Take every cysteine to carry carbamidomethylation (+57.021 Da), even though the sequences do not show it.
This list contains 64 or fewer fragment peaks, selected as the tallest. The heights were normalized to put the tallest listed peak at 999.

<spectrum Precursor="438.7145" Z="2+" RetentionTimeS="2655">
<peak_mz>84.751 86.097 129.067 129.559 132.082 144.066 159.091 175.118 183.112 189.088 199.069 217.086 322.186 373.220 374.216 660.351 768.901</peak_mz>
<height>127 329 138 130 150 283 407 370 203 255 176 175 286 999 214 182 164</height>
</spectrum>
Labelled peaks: y1 +R (175.118), y3 +PT (373.220), y5 +TW (660.351), b2 +DT (217.086), b2-H2O (199.069), a2 (189.088), Imm-W (159.091)
First choice: DTTWPTR (prob. 0.80)
Neutral mass: 875.414 Da

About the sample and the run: The study covers Streptococcus pneumoniae TIGR4 and Streptococcus pneumoniae D39. Proteins were subjected to digestion with trypsin. The instrument used was Q Exactive HF.